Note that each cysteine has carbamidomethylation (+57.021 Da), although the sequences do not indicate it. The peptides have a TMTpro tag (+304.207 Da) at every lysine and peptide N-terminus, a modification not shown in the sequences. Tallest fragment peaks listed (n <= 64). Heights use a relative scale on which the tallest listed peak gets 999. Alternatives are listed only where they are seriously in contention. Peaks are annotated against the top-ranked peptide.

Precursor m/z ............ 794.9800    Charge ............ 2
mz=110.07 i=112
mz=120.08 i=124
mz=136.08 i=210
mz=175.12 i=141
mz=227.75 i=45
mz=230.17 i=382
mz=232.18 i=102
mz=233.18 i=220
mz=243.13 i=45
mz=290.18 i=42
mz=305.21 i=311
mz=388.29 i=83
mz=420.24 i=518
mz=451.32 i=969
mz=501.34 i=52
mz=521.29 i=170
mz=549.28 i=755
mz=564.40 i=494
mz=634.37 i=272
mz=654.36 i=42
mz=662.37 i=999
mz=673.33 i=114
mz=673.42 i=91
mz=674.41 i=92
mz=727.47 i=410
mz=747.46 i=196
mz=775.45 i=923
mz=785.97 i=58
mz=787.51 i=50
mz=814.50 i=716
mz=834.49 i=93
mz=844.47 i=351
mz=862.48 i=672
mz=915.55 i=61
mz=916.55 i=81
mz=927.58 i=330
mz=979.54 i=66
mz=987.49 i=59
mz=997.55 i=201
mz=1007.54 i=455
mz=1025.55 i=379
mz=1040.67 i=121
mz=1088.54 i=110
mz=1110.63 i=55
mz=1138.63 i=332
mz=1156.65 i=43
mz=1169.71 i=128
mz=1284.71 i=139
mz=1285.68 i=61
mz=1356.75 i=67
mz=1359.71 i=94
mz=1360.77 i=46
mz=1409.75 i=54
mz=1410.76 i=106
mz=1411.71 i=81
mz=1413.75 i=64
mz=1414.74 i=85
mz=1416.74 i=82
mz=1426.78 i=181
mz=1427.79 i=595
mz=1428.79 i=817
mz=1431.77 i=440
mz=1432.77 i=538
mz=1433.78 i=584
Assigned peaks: 451.32 (y1 +K); 564.40 (y2 +I); 727.47 (y3 +Y); 814.50 (y4 +S); 927.58 (y5 +L); 1040.67 (y6 +L); 1169.71 (y7 +E); 420.24 (b1 +D); 549.28 (b2 +E); 662.37 (b3 +L); 775.45 (b4 +L); 862.48 (b5 +S); 1025.55 (b6 +Y); 1138.63 (b7 +I); 844.47 (b5-H2O); 1007.54 (b6-H2O); 521.29 (a2); 634.37 (a3); 747.46 (a4); 834.49 (a5); 997.55 (a6); 1110.63 (a7); 785.97 (precursor-H2O 2+); 243.13 (internal EL); 136.08 (immonium Y); 305.21 (whole tag)
Possible identities:
1. DELLSYIK, 0.99
Modifications: only the fixed ones | Chemical formula: C61[13C]14H123N11[15N]4O21 | Calculated mass: 1587.9369 Da | Precursor error: +5.4 ppm | Intensity explained: 62% | Cleavages seen: 7 of 7 | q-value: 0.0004 | Protein's organism: Homo sapiens | Precursor neutral mass: 1587.945 Da

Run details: The sample analysed here came from Homo sapiens. Recorded for this sample: material: cells. Protein cleavage by trypsin. Fragmentation by HCD.